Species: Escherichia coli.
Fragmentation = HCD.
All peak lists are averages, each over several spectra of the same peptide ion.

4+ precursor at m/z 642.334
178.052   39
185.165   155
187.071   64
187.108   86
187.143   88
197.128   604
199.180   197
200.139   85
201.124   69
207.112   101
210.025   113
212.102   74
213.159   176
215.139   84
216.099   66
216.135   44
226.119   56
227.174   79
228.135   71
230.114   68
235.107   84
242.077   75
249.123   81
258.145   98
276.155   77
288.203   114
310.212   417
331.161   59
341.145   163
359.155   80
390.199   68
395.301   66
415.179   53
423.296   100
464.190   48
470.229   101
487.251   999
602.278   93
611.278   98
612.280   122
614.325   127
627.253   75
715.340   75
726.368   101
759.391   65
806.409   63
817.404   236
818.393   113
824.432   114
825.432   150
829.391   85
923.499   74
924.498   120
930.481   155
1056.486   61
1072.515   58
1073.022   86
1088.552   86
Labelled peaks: 276.155 (y2) | 390.199 (y3) | 487.251 (y4) | 602.278 (y5) | 817.404 (y7) | 930.481 (y8) | 1088.552 (y10) | 759.391 (y14^2+) | 1072.515 (y19^2+) | 715.340 (y19^3+) | 197.128 (b2) | 310.212 (b3) | 423.296 (b4) | 258.145 (y2-H2O) | 470.229 (y4-NH3) | 395.301 (a4) | 185.165 (VL-CO internal) | 199.180 (LL-CO internal) | 201.124 (LS internal) | 212.102 (PN internal) | 213.159 (VL internal) | 216.099 (QS internal) | 216.135 (SK internal) | 227.174 (LL internal) | 230.114 (TQ internal) | 331.161 (SKD internal) | 341.145 (PNE internal) | 464.190 (PDNH internal) | 627.253 (PDNHY internal) | 818.393 (y7 isotope) | 1073.022 (y19^2+ isotope)
Call: PVLLPDNHYLSTQSALSKDPNEK 99%
Mods: none | Formula: C113H180N30O38 | Calculated monoisotopic mass: 2565.3075 Da | Intensity explained: 67% | Bonds covered: 11 of 22 | Order not fixed by the main ion series: P1-V2, P5-Y9, L10-Q13, S14-A15, S17-K18, E22-K23